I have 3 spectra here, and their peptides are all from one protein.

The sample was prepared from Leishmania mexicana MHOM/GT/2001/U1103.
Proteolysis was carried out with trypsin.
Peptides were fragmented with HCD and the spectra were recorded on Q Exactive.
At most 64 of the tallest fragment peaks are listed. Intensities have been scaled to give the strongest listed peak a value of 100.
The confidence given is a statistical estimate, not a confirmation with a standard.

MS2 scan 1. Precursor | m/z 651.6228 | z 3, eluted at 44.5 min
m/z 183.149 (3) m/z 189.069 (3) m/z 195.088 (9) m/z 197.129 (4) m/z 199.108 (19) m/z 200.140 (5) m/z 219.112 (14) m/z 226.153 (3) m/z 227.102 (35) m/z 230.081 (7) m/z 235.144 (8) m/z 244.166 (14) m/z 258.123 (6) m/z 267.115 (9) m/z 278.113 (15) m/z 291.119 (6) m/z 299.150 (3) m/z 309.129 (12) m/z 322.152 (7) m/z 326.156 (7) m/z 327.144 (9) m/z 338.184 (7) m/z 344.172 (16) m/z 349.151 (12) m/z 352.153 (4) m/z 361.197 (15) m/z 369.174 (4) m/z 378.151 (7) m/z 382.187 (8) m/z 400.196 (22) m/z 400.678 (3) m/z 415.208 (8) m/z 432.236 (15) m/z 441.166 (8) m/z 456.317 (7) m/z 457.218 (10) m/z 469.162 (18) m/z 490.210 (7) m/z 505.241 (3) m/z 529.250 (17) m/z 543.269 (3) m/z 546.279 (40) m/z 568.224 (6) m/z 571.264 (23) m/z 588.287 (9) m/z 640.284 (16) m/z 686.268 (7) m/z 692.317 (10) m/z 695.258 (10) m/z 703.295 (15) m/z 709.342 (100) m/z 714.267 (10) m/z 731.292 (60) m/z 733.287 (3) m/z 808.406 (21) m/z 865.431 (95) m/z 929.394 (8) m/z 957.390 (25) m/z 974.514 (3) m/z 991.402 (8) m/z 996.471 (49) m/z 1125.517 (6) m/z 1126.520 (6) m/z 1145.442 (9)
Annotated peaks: 361.197 y2 +WR | 432.236 y3 +A | 546.279 y4 +N | 709.342 y5 +Y | 808.406 y6 +V | 865.431 y7 +G | 996.471 y8 +M | 1125.517 y9 +E | 400.196 b3 +YVH | 457.218 b4 +G | 571.264 b5 +N | 731.292 b6 +C[Carbamidomethyl] | 957.390 b8 +PE | 1145.442 b10 +MG | 344.172 y2-NH3 | 415.208 y3-NH3 | 529.250 y4-NH3 | 692.317 y5-NH3 | 382.187 b3-H2O | 714.267 b6-NH3 | 235.144 a2 | 543.269 a5 | 703.295 a6 | 929.394 a8 | 189.069 int. MG | 195.088 int. HG | 199.108 int. PE-CO | 227.102 int. PE | 258.123 int. AW | 278.113 int. YN | 309.129 int. HGN | 349.151 int. YNA | 469.162 int. HGNC[Carbamidomethyl] | 1126.520 y9 13C
Likeliest peptide: YVHGNC[Carbamidomethyl]PEMGVYNAWR [0.99]

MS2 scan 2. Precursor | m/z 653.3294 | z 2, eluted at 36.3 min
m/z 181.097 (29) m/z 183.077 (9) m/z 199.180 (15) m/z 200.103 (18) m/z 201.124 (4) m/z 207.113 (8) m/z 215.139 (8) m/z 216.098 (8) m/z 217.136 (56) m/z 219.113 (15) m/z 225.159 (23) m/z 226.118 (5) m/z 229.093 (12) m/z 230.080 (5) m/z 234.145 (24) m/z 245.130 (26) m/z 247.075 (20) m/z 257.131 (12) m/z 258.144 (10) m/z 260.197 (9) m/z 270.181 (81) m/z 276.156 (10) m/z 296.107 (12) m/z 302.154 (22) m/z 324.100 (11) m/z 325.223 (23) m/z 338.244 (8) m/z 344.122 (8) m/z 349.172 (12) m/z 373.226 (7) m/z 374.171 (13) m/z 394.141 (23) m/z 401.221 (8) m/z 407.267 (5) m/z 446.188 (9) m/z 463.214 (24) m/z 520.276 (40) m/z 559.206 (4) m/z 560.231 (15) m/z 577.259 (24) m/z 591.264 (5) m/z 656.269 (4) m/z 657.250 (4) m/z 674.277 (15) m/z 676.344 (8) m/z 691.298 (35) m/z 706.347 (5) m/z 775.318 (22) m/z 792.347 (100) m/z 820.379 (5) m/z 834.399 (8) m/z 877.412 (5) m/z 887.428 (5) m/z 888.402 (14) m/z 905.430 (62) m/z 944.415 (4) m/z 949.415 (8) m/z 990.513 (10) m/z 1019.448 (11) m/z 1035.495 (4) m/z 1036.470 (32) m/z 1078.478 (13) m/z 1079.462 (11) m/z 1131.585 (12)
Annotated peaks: 234.145 y2 +SK | 349.172 y3 +D | 463.214 y4 +N | 577.259 y5 +N | 691.298 y6 +N | 792.347 y7 +T | 905.430 y8 +I | 1036.470 y9 +M | 270.181 b3 +VGL | 401.221 b4 +M | 446.188 y4-NH3 | 560.231 y5-NH3 | 674.277 y6-NH3 | 775.318 y7-NH3 | 887.428 y8-H2O | 888.402 y8-NH3 | 1019.448 y9-NH3 | 373.226 a4 | 215.139 int. IT | 216.098 int. TN | 217.136 int. LM-CO | 229.093 int. NN | 245.130 int. LM | 302.154 int. GLM | 344.122 int. NND
Likeliest peptide: VGLMITNNNDSK [0.99]

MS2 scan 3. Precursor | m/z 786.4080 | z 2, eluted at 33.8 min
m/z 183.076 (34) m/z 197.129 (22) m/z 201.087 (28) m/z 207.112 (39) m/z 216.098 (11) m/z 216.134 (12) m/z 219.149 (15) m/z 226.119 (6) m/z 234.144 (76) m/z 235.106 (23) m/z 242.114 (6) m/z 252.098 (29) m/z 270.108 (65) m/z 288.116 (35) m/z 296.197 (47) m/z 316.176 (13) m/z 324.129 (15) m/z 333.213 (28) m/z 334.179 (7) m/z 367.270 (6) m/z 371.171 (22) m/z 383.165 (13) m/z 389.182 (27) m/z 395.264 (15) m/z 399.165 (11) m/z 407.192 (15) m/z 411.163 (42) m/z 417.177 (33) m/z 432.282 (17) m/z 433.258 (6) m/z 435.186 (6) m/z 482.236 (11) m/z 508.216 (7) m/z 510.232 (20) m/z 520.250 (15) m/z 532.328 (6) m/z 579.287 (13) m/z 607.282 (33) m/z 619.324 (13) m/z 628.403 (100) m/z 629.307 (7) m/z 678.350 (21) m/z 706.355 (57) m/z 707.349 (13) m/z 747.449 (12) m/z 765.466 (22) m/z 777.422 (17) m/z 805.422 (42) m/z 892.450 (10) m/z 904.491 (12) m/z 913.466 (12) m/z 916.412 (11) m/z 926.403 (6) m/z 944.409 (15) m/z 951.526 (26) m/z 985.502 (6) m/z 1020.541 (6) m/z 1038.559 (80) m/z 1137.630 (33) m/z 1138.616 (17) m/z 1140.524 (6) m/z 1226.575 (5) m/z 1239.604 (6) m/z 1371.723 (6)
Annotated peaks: 234.144 y2 +SK | 333.213 y3 +V | 432.282 y4 +V | 628.403 y6 +PV | 765.466 y7 +H | 951.526 y9 +GE | 1038.559 y10 +S | 1137.630 y11 +V | 1371.723 y13 +SF | 201.087 b2 +EA | 288.116 b3 +S | 435.186 b4 +F | 944.409 b9 | 1140.524 b11 +PV | 1239.604 b12 +V | 216.134 y2-H2O | 747.449 y7-H2O | 1020.541 y10-H2O | 183.076 b2-H2O | 270.108 b3-H2O | 417.177 b4-H2O | 926.403 b9-H2O | 407.192 a4 | 916.412 a9 | 197.129 int. PV | 207.112 int. SF-CO | 235.106 int. SF | 296.197 int. PVV | 324.129 int. GEH | 334.179 int. SFV | 395.264 int. PVVV | 411.163 int. SGEH | 433.258 int. HPVV
Likeliest peptide: EASFVSGEHPVVVSK [0.99]

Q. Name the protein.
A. Carbamoyl phosphate synthase arginine-specific large chain (LMXM_16_0590, E9AQL8).